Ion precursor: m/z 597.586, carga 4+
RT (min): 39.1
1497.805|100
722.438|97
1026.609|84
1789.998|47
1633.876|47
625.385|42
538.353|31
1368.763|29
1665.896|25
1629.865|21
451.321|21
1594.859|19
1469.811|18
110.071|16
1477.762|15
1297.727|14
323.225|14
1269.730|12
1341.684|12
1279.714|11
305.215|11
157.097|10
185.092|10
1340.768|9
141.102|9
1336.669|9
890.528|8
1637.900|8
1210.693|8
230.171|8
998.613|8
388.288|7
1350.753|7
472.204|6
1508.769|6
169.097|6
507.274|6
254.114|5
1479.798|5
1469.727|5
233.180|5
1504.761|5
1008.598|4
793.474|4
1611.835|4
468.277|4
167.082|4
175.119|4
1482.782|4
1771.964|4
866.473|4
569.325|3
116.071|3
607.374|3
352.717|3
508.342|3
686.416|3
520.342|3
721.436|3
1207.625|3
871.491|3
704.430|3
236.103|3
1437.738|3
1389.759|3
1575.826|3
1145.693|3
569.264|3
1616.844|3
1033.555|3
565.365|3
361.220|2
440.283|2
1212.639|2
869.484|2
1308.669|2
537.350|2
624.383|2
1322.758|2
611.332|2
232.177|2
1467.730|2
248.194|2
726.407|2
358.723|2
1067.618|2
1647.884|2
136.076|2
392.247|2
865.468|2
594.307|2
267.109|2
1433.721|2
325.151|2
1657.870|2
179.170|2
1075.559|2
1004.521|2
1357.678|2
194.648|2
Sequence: (tmtpro)-SDSK(tmtpro)PSSAEPAPSSK(tmtpro)
Confidence: 99%
Matched intensity: 65%; Bond coverage: 13 of 14; Protein: Brain abundant, membrane attached signal protein 1 (Basp1, A0ABK0LPS0); Peptide ends: one end was not made by the enzyme; Residues the ladder does not order: P5-S6
Fragment ions:
m/z 141.102: internal-PA-CO
m/z 157.097: internal-PS-CO
m/z 167.082: internal-PS-H2O
m/z 169.097: internal-PA
m/z 185.092: internal-PS
m/z 305.215: whole tag
m/z 352.717: y4-H2O 2+
m/z 392.247: b1
m/z 451.321: y1
m/z 472.204: internal-PSSAE
m/z 507.274: b2
m/z 520.342: y2-H2O
m/z 538.353: y2
m/z 594.307: b3
m/z 607.374: y3-H2O
m/z 625.385: y3
m/z 704.430: y4-H2O
m/z 722.438: y4
m/z 793.474: y5
m/z 890.528: y6
m/z 998.613: a4
m/z 1008.598: b4-H2O
m/z 1026.609: b4
m/z 1210.693: b6
m/z 1269.730: a7
m/z 1279.714: b7-H2O
m/z 1297.727: b7
m/z 1340.768: a8
m/z 1350.753: b8-H2O
m/z 1368.763: b8
m/z 1469.811: a9
m/z 1479.798: b9-H2O
m/z 1497.805: b9
m/z 1594.859: b10
m/z 1637.900: a11
m/z 1647.884: b11-H2O
m/z 1665.896: b11

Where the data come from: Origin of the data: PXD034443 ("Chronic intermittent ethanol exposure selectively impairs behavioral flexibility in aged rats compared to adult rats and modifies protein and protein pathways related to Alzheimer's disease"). Taxon: Rattus norvegicus. The proteins underwent trypsin digestion. The instrument in this experiment was Q Exactive HF.